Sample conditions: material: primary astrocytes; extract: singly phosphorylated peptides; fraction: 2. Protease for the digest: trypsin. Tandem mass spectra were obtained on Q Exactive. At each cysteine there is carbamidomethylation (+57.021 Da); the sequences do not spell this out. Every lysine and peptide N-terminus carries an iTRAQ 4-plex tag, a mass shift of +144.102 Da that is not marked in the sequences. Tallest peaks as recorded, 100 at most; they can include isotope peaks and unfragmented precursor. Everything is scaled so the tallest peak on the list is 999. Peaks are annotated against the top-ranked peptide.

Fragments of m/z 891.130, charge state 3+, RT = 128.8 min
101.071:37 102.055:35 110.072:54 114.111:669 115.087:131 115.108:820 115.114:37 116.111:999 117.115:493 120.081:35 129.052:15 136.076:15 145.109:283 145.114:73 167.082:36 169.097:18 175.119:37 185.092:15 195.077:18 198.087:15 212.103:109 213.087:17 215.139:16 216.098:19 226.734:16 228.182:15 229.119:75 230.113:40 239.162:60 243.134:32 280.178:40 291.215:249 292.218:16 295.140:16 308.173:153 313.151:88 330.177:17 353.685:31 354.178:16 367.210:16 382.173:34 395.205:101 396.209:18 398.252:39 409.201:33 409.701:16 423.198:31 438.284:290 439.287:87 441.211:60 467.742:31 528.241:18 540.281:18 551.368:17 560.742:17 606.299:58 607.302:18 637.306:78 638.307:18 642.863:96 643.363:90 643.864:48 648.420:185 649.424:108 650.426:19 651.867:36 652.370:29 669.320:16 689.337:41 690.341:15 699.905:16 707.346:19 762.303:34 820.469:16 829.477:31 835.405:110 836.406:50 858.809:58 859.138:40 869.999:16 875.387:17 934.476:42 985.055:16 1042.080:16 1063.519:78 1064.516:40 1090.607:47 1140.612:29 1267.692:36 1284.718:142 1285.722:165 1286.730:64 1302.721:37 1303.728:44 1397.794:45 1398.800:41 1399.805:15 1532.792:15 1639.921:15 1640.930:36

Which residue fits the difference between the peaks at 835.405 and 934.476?
The gap comes to 99.071. The residue that fits is valine (V), residue mass 99.068.

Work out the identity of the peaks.
291.215 is y1 +K, 438.284 is y2 +F, 551.368 is y3 +I, 648.420 is y4 +P, 308.173 is b1 +Y, 395.205 is b2 +S, 606.299 is b4 +PN, 707.346 is b5 +T, 835.405 is b6 +Q, 934.476 is b7 +V, 1063.519 is b8 +E, 1284.718 is y10-98, 642.863 is y10-98^2+, 1397.794 is y11-98, 1639.921 is y13-98, 820.469 is y13-98^2+, 869.999 is y14-98^2+, 689.337 is b5-18, 280.178 is a1, 367.210 is a2, 167.082 is int(SP-18), 185.092 is int(SP), 198.087 is int(NT-18), 212.103 is int(PN), 215.139 is int(EI-28), 216.098 is int(NT), 229.119 is int(VE), 230.113 is int(TQ), 243.134 is int(EI), 295.140 is int(PNT-18), 313.151 is int(PNT), 441.211 is int(PNTQ), 540.281 is int(PNTQV), 669.320 is int(PNTQVE), 101.071 is imm. Q, 102.055 is imm. E, 120.081 is imm. F, 136.076 is imm. Y, 145.109 is tag ion, 114.111 is reporter ion, 115.108 is reporter ion, 115.114 is reporter ion, 116.111 is reporter ion, 117.115 is reporter ion, 292.218 is y1 M+1, 396.209 is b2 M+1, 439.287 is y2 M+1, 607.302 is b4 M+1, 643.363 is y10-98^2+ M+1, 643.864 is y10-98^2+ M+2, 649.424 is y4 M+1, 650.426 is y4 M+2, 690.341 is b5-18 M+1, 836.406 is b6 M+1, 1064.516 is b8 M+1, 1285.722 is y10-98 M+1, 1286.730 is y10-98 M+2, 1398.800 is y11-98 M+1, 1399.805 is y11-98 M+2

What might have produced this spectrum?
YSPNTQVEILPQGRES[+79.9663]PIFK (99%)

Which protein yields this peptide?
Macrophage-capping protein (Capg, P24452), residues 326 to 345.

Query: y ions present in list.
y1, y2, y3 and y4.

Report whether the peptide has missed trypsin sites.
1 left uncut: after R14.

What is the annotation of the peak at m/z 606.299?
The peak at m/z 606.299 is the ion b4, which here means the first 4 residues (YSPN), charge 1+.